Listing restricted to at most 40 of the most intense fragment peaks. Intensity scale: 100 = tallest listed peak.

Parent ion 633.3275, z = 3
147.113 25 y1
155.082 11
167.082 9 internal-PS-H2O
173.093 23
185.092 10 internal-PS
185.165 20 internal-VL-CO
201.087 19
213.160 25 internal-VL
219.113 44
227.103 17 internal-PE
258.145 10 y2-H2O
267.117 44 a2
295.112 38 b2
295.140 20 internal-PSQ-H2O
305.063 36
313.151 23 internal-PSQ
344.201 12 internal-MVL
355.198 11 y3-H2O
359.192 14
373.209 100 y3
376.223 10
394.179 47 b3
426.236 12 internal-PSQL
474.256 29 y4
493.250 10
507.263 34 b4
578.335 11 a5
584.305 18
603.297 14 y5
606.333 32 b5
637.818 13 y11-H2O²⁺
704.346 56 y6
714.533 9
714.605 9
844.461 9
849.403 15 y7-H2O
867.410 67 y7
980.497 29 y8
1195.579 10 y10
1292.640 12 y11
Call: YMVLVPSQLYTETPEK 99%
Mods: none
Chemical formula: C87H136N18O27S
Precursor mass error: +3.4 ppm
Matched intensity: 78%
Cleavages seen: 12 of 15
Precursor neutral mass: 1896.961 Da

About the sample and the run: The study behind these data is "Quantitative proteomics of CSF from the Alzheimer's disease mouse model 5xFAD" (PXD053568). Organism of origin: Mus musculus. Recorded for this sample: material: cerebrospinal fluid. Enzyme used for proteolysis: trypsin. The instrument in this experiment was Q Exactive HF; ions were fragmented by HCD.